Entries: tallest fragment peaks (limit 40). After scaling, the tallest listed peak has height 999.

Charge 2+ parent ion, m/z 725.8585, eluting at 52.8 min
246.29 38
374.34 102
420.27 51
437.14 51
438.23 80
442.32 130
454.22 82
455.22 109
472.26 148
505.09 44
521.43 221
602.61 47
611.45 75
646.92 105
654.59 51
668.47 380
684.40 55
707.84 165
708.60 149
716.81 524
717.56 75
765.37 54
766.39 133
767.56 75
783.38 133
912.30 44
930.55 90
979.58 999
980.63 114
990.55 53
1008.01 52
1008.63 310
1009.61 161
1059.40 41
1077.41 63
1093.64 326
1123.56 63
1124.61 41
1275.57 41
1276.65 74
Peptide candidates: {"GTAQNPDVFFQAR": 0.99}
Modified residues: none
Chemical formula: C64H95N19O20
Monoisotopic mass: 1449.7001 Da
Cleavages seen: 10 of 12
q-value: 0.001
Order taken from the database: G1-T2, P6-D7
Matched peaks:
246.29 38 y2
374.34 102 y3
420.27 51 none
437.14 51 none
438.23 80 none
442.32 130 none
454.22 82 b5-H2O
455.22 109 b5-NH3
472.26 148 b5
505.09 44 none
521.43 221 y4
602.61 47 none
611.45 75 y10^2+
646.92 105 y11^2+
654.59 51 none
668.47 380 y5
684.40 55 b7
707.84 165 none
708.60 149 none
716.81 524 p-H2O^2+
717.56 75 none
765.37 54 b8-H2O
766.39 133 b8-NH3
767.56 75 none
783.38 133 b8
912.30 44 none
930.55 90 b9
979.58 999 y8
980.63 114 y8 M+1
990.55 53 none
1008.01 52 none
1008.63 310 none
1009.61 161 none
1059.40 41 none
1077.41 63 none
1093.64 326 y9
1123.56 63 none
1124.61 41 none
1275.57 41 none
1276.65 74 b12

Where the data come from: Conditions of this sample: organism: Lentimonas sp; material: cells; extract: soluble proteins, in-gel tryptic digest. The protease here was trypsin. The instrument in this experiment was LTQ Orbitrap; ions were fragmented by CID. MS2 resolution: low (0.5 m/z tolerance).